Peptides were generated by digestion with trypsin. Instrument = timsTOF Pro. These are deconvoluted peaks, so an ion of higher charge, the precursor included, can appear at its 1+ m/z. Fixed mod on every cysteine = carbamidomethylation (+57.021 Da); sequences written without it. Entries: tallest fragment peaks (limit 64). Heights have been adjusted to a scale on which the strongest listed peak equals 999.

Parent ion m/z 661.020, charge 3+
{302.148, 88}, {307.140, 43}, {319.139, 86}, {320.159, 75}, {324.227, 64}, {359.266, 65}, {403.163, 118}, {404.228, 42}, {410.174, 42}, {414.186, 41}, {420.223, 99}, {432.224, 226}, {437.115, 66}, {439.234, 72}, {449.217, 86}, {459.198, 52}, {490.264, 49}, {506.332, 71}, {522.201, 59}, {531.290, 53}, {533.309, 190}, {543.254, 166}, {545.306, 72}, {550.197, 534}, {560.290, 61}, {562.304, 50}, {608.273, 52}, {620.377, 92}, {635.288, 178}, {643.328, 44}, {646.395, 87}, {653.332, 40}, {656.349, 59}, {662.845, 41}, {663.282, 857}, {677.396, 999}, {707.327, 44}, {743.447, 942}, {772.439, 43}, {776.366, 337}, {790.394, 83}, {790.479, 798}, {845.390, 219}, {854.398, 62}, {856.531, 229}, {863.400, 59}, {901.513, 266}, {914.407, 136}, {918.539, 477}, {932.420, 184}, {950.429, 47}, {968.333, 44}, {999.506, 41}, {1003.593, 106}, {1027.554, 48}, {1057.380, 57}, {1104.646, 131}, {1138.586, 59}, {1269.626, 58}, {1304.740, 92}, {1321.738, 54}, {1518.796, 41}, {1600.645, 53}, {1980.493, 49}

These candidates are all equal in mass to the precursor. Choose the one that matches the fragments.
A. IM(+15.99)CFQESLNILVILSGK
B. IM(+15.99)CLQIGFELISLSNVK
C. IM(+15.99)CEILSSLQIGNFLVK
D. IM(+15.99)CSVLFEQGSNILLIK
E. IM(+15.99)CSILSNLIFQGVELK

Option C: IM(+15.99)CEILSSLQIGNFLVK. For the b and y ions, the match counts are 0 for A, 0 for B, 11 for C, 0 for D and 0 for E.

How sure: firm, 99%
Labelled peaks:
m/z 359.266: y3
m/z 506.332: y4
m/z 620.377: y5
m/z 677.396: y6
m/z 790.479: y7
m/z 918.539: y8
m/z 550.197: b4
m/z 663.282: b5
m/z 776.366: b6
m/z 863.400: b7
m/z 950.429: b8
m/z 901.513: y8-NH3
m/z 772.439: y14-NH3++
m/z 845.390: b7-H2O
m/z 932.420: b8-H2O
m/z 522.201: a4
m/z 635.288: a5
m/z 319.139: int GNF
m/z 403.163: int CEI
m/z 432.224: int IGNF
m/z 437.115: int M(+15.99)CE